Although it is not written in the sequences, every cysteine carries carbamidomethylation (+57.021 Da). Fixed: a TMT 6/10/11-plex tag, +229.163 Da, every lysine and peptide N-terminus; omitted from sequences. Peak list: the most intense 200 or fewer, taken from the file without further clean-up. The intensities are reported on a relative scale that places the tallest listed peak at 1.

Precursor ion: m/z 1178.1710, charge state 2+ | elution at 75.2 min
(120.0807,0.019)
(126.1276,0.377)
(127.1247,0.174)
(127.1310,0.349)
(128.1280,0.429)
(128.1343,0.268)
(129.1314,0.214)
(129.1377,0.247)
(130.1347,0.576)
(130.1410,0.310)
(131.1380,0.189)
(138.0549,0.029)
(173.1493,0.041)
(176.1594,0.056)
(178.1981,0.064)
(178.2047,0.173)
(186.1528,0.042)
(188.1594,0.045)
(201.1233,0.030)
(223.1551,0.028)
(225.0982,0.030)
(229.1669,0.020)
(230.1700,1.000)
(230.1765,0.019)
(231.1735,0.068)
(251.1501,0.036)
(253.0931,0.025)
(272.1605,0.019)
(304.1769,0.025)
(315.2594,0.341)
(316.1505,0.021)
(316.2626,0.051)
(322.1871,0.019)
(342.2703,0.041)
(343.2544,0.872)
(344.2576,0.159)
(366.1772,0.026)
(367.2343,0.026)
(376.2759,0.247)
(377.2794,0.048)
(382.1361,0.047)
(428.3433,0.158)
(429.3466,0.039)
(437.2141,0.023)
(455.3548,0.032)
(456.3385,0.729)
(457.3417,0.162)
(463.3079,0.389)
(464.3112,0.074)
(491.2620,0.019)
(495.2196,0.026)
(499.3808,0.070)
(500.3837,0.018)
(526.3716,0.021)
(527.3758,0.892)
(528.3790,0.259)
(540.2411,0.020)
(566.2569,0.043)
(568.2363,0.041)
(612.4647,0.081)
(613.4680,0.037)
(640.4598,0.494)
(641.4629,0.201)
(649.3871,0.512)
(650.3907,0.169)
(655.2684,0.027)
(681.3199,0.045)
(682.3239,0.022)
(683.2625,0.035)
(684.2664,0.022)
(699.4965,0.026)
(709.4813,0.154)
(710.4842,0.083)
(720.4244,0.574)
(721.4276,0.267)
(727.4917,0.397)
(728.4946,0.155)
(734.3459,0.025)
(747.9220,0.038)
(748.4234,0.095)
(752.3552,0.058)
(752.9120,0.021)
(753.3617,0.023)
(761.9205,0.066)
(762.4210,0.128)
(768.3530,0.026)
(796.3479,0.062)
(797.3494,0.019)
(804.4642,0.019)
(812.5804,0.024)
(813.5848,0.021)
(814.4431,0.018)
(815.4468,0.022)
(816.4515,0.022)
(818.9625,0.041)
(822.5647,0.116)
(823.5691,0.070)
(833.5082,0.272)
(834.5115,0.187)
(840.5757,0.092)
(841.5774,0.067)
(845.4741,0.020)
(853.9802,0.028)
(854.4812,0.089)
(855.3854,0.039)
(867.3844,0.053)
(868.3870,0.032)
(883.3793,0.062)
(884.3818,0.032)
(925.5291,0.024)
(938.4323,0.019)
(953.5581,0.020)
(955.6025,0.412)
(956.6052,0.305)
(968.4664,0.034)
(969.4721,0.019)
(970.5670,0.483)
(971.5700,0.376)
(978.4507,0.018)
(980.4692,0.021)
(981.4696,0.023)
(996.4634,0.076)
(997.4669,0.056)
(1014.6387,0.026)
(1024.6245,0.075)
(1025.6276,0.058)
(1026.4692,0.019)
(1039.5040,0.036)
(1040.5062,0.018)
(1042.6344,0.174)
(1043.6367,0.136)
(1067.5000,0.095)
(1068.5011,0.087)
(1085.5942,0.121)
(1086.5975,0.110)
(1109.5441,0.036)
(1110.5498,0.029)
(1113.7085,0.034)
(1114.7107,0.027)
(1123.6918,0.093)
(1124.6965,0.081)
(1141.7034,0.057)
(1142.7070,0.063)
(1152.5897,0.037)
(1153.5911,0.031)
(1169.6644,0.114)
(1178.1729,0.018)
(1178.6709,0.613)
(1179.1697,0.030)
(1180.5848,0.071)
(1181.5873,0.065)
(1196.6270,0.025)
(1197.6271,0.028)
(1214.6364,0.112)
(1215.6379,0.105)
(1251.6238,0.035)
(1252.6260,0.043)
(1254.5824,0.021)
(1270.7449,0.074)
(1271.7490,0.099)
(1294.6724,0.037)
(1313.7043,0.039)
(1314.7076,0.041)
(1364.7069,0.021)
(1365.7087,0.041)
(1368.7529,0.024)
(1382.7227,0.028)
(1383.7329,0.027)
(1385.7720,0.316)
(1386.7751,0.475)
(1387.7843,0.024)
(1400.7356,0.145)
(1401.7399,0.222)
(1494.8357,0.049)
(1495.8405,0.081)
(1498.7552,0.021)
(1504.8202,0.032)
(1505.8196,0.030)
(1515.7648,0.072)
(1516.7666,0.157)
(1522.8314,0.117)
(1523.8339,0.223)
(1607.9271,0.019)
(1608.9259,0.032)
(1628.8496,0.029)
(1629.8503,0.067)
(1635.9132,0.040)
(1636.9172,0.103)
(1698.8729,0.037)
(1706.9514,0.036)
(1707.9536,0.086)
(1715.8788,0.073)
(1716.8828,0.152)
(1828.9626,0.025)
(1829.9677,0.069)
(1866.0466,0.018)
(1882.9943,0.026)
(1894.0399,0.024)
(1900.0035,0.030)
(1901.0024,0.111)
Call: LIALSIDSVEDHLAWSK
Confidence: very strong, 99%
Matched intensity: 80%
Protein match: Peroxiredoxin-6 (Prdx6, O08709)
Precursor neutral mass: 2354.327 Da
Stretches of unproven order: none
Assigned peaks: {"376.2759": "y1", "463.3079": "y2", "649.3871": "y3", "720.4244": "y4", "833.5082": "y5", "970.5670": "y6", "1085.5942": "y7", "1214.6364": "y8", "1313.7043": "y9", "1400.7356": "y10", "1515.7648": "y11", "1628.8496": "y12", "1715.8788": "y13", "1828.9626": "y14", "1900.0035": "y15", "343.2544": "b1", "456.3385": "b2", "527.3758": "b3", "640.4598": "b4", "727.4917": "b5", "840.5757": "b6", "955.6025": "b7", "1042.6344": "b8", "1141.7034": "b9", "1270.7449": "b10", "1385.7720": "b11", "1522.8314": "b12", "761.9205": "b12++", "1635.9132": "b13", "1706.9514": "b14", "853.9802": "b14++", "1196.6270": "y8-H2O", "1382.7227": "y10-H2O", "709.4813": "b5-H2O", "822.5647": "b6-H2O", "1024.6245": "b8-H2O", "1123.6918": "b9-H2O", "1504.8202": "b12-H2O", "752.9120": "b12-H2O++", "315.2594": "a1", "428.3433": "a2", "499.3808": "a3", "612.4647": "a4", "699.4965": "a5", "812.5804": "a6", "1014.6387": "a8", "1113.7085": "a9", "1494.8357": "a12", "1607.9271": "a13", "1169.6644": "precursor-NH3++", "1178.1729": "precursor++", "201.1233": "int LS", "223.1551": "int HL-CO", "225.0982": "int DH-CO", "251.1501": "int HL", "253.0931": "int DH", "272.1605": "int ALS", "316.1505": "int SID", "322.1871": "int HLA", "366.1772": "int DHL", "382.1361": "int EDH", "437.2141": "int DHLA", "495.2196": "int EDHL", "230.1700": "tag ion", "126.1276": "tag reporter", "127.1247": "tag reporter", "127.1310": "tag reporter", "128.1280": "tag reporter", "128.1343": "tag reporter", "129.1314": "tag reporter", "129.1377": "tag reporter", "130.1347": "tag reporter", "130.1410": "tag reporter", "131.1380": "tag reporter", "231.1735": "tag ion M+1", "316.2626": "a1 M+1", "344.2576": "b1 M+1", "377.2794": "y1 M+1", "429.3466": "a2 M+1", "457.3417": "b2 M+1", "464.3112": "y2 M+1", "500.3837": "a3 M+1", "528.3790": "b3 M+1", "613.4680": "a4 M+1", "641.4629": "b4 M+1", "650.3907": "y3 M+1", "710.4842": "b5-H2O M+1", "721.4276": "y4 M+1", "728.4946": "b5 M+1", "813.5848": "a6 M+1", "823.5691": "b6-H2O M+1", "834.5115": "y5 M+1", "841.5774": "b6 M+1", "956.6052": "b7 M+1", "971.5700": "y6 M+1", "1025.6276": "b8-H2O M+1", "1043.6367": "b8 M+1", "1086.5975": "y7 M+1", "1114.7107": "a9 M+1", "1124.6965": "b9-H2O M+1", "1142.7070": "b9 M+1", "1197.6271": "y8-H2O M+1", "1215.6379": "y8 M+1", "1271.7490": "b10 M+1", "1314.7076": "y9 M+1", "1383.7329": "y10-H2O M+1", "1386.7751": "b11 M+1", "1387.7843": "b11 M+2", "1401.7399": "y10 M+1", "1495.8405": "a12 M+1", "1505.8196": "b12-H2O M+1", "1608.9259": "a13 M+1"}

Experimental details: This one is from Mus musculus. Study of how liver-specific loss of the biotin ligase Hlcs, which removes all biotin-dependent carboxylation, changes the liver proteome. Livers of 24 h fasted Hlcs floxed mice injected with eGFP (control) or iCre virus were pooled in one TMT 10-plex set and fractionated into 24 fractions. Conditions of this sample: run type: fraction series; material: liver; genotype: Hlcs floxed; time: 24 h fasted; tmt mix: eGFP-injected control and iCre-injected Hlcs liver knockout; fraction: 11. Proteins were cut into peptides with trypsin. Setup: Orbitrap Fusion Lumos, HCD.